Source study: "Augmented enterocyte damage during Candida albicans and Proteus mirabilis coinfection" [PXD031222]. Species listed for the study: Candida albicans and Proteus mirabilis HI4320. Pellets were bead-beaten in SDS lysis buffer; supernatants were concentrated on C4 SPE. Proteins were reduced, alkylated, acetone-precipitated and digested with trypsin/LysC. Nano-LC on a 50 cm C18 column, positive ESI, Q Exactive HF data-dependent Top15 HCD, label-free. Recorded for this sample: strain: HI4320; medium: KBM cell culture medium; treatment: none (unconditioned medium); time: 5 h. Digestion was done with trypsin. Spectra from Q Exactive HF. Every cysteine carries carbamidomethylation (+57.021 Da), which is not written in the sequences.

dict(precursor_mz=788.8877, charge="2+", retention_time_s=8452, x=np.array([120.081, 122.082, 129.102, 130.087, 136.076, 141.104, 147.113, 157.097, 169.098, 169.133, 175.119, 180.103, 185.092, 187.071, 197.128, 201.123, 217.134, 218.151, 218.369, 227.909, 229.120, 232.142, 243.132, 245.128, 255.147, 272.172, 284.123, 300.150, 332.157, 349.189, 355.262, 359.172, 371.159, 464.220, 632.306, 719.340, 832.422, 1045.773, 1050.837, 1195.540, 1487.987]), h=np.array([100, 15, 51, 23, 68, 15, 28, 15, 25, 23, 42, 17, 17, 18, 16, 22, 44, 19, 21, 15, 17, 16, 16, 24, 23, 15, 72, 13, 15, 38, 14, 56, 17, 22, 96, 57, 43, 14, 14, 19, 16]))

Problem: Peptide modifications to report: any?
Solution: None to report.

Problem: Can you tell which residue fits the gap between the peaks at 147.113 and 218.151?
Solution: Between the peaks lies a gap of 71.038, matching alanine (A), for which the residue mass is 71.037.

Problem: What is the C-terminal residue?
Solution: Lysine, i.e. K.

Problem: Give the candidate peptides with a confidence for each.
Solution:
1. ADSPFNLLSPADMAK 0.98

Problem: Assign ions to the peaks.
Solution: 120.081 -> immonium F | 129.102 -> y1-H2O | 130.087 -> y1-NH3 | 147.113 -> y1 | 187.071 -> b2 | 201.123 -> y2-NH3 | 218.151 -> y2 | 284.123 -> PAD internal | 349.189 -> y3 | 359.172 -> PFN internal | 371.159 -> b4 | 464.220 -> y4 | 632.306 -> y6 | 719.340 -> y7 | 832.422 -> y8

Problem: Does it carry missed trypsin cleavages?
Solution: No missed sites.

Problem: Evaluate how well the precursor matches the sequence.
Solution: The theoretical m/z is 788.8874, which gives an error of +0.4 ppm.

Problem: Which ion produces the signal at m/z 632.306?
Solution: The signal at m/z 632.306 is annotated y6: the last 6 residues (PADMAK), charge 1+.

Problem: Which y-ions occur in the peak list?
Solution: y1, y2, y3, y4, y6, y7 and y8.